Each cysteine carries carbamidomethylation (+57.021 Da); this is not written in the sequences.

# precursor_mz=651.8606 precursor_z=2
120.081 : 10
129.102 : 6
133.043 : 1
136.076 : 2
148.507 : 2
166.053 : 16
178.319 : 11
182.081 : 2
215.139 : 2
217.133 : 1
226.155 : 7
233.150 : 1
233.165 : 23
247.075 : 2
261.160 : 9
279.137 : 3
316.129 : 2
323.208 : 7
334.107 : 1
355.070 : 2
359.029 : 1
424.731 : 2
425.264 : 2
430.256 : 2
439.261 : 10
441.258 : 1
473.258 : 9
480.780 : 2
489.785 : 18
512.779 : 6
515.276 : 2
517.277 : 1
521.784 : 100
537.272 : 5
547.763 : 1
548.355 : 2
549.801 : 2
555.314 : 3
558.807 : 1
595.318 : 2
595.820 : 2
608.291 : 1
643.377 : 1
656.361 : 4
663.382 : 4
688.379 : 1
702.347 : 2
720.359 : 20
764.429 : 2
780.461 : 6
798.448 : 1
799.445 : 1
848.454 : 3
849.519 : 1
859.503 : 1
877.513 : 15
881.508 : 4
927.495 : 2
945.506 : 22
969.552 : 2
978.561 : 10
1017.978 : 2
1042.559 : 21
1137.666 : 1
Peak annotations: 166.053 = y1; 279.137 = y2; 720.359 = y6; 848.454 = y7; 424.731 = y7++; 945.506 = y8; 473.258 = y8++; 1042.559 = y9; 521.784 = y9++; 595.318 = y10++; 261.160 = b2; 1137.666 = b10; 215.139 = y2-CH4SO; 656.361 = y6-CH4SO; 702.347 = y6-H2O; 881.508 = y8-CH4SO; 927.495 = y8-H2O; 441.258 = y8-CH4SO++; 978.561 = y9-CH4SO; 489.785 = y9-CH4SO++; 512.779 = y9-H2O++; 663.382 = b6-NH3; 233.165 = a2; 226.155 = internal-PK; 323.208 = internal-PPK; 548.355 = internal-PPKPK; 555.314 = internal-PKDTL; 120.081 = imm F; 595.820 = y10++ M+1
Interpretation: IFPPKPKDTLM[+15.9949], 0.50; LFPPKPKDTLM[+15.9949], 0.50
Mass alone cannot separate the I and L versions.
Observed mass: 1301.707 Da

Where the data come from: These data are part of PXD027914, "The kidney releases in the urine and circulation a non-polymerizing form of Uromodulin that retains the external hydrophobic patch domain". The biological material was derived from Homo sapiens. Sample details: method: Orbitrap Fusion Lumos, chymotrypsin digest, EThcD. The peptides come from proteins digested with chymotrypsin. Fragmentation method: HCD.